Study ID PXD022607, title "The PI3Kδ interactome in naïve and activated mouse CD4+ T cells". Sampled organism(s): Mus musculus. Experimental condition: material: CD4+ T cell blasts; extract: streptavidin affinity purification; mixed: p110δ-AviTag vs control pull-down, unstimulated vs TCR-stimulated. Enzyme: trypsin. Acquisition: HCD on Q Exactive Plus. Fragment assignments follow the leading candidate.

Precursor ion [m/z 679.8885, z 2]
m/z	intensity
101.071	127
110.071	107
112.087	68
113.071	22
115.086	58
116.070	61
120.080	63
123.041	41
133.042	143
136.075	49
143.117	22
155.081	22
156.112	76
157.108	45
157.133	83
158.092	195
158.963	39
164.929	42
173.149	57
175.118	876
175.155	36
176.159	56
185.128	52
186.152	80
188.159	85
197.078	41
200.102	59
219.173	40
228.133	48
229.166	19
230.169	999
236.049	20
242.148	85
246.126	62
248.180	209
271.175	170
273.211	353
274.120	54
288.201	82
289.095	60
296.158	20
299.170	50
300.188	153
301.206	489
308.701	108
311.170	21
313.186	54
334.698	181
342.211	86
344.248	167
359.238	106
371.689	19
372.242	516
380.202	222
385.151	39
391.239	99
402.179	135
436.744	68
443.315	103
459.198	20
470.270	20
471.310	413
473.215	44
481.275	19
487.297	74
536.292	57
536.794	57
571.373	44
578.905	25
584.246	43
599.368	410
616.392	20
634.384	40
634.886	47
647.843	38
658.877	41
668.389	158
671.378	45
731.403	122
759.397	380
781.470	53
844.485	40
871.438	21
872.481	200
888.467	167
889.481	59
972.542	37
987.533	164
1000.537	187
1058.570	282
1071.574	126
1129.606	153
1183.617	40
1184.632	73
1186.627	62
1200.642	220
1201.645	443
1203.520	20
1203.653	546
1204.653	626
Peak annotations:
| m/z | ion |
|---|---|
| 175.12 | y1 |
| 288.20 | y2 |
| 359.24 | y3 |
| 487.30 | y4 |
| 888.47 | y7 |
| 987.53 | y8 |
| 1058.57 | y9 |
| 301.21 | b1 |
| 372.24 | b2 |
| 471.31 | b3 |
| 599.37 | b4 |
| 759.40 | b5 |
| 872.48 | b6 |
| 1000.54 | b7 |
| 1071.57 | b8 |
| 157.11 | y1-H2O |
| 158.09 | y1-NH3 |
| 271.18 | y2-NH3 |
| 342.21 | y3-NH3 |
| 470.27 | y4-NH3 |
| 871.44 | y7-NH3 |
| 273.21 | a1 |
| 344.25 | a2 |
| 443.32 | a3 |
| 571.37 | a4 |
| 731.40 | a5 |
| 844.49 | a6 |
| 972.54 | a7 |
| 671.38 | precursor-NH3++ |
| 157.13 | AL-CO internal |
| 185.13 | AL internal |
| 200.10 | QA internal |
| 228.13 | VQ internal |
| 242.15 | LQ internal |
| 246.13 | C[+57.0215]L-CO internal |
| 274.12 | C[+57.0215]L internal |
| 289.10 | QC[+57.0215] internal |
| 299.17 | AVQ internal |
| 313.19 | LQA internal |
| 402.18 | QC[+57.0215]L internal |
| 459.20 | AVQC[+57.0215] internal |
| 473.22 | C[+57.0215]LQA internal |
| 101.07 | imm(Q) |
| 112.09 | imm(R-NH3) |
| 133.04 | imm(C(cam)) |
| 230.17 | whole tag |
Peptide call: [+229.1629]-AAVQC[+57.0215]LQALR, probability 99%
Modifications: a TMT 6/10/11-plex tag on the N-terminus and carbamidomethylation on C5 | Chemical formula: C55[13C]4H104N17[15N]O16S | Error: -5.8 ppm | Cleavages seen: 9 of 9 | From protein: HEAT repeat-containing protein 1 (Heatr1, G3X9B1) | Protein positions: 937-946 | Organism: Mus musculus | Measured neutral mass: 1357.762 Da | Order taken from the database: none